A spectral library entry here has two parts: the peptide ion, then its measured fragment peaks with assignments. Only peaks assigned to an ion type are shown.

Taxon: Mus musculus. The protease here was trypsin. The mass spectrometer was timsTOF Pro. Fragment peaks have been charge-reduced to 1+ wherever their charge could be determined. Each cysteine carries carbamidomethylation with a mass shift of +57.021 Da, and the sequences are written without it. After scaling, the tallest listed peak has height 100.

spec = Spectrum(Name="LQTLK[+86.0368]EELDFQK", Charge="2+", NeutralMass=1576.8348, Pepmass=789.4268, peak_list=[
    (242.15, 2, "b2"),
    (325.19, 1, "b3-H2O"),
    (343.20, 3, "b3"),
    (422.24, 2, "y3"),
    (438.27, 2, "b4-H2O"),
    (456.28, 3, "b4"),
    (537.27, 5, "y4"),
    (650.35, 3, "y5"),
    (652.40, 2, "b5-H2O"),
    (670.41, 5, "b5"),
    (799.46, 2, "b6"),
    (908.44, 13, "y7"),
    (928.50, 2, "b7"),
    (1041.59, 2, "b8"),
    (1122.57, 11, "y8"),
    (1156.61, 2, "b9"),
    (1235.65, 6, "y9"),
    (1336.70, 17, "y10"),
    (1446.75, 2, "y11-H2O"),
    (1464.76, 4, "y11"),
    (1577.84, 100, "precursor")
])
Match confidence: 0.90

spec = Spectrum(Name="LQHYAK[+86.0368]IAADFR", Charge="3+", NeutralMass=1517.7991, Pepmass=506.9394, peak_list=[
    (290.15, 2, "y5++"),
    (322.19, 9, "y2"),
    (379.21, 3, "b3"),
    (414.22, 22, "b6++"),
    (437.22, 11, "y3"),
    (453.76, 2, "y7++"),
    (542.27, 4, "b4"),
    (561.28, 1, "y5-H2O"),
    (579.29, 100, "y5"),
    (599.31, 2, "b10++"),
    (613.31, 18, "b5"),
    (630.34, 24, "y10-H2O++"),
    (692.37, 33, "y6"),
    (703.37, 3, "y11++"),
    (799.45, 4, "a6"),
    (809.44, 2, "b6-H2O"),
    (827.44, 52, "b6"),
    (912.53, 9, "a7"),
    (940.53, 18, "b7"),
    (993.54, 3, "b8-H2O"),
    (1011.55, 2, "b8"),
    (1197.65, 1, "b10"),
    (1518.80, 35, "precursor")
])
Match confidence: 0.90

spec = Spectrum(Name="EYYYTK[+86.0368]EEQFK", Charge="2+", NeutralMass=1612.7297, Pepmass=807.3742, peak_list=[
    (275.10, 5, "b2-H2O"),
    (293.11, 11, "b2"),
    (327.13, 2, "int YY"),
    (422.24, 3, "y3"),
    (438.17, 10, "b3-H2O"),
    (456.17, 28, "b3"),
    (498.25, 3, "y7++"),
    (551.28, 9, "y4"),
    (601.23, 7, "b4-H2O"),
    (619.24, 12, "b4"),
    (652.31, 8, "y9-H2O++"),
    (662.32, 16, "y5-H2O"),
    (680.32, 55, "y5"),
    (702.27, 18, "b5-H2O"),
    (720.29, 9, "b5"),
    (894.45, 44, "y6"),
    (916.41, 10, "b6-H2O"),
    (934.42, 7, "b6"),
    (977.49, 9, "y7-H2O"),
    (995.50, 73, "y7"),
    (1045.46, 3, "b7-H2O"),
    (1063.46, 3, "b7"),
    (1141.55, 7, "y8-NH3"),
    (1158.57, 100, "y8"),
    (1320.56, 5, "b9"),
    (1321.63, 61, "y9")
])
Match confidence: 0.90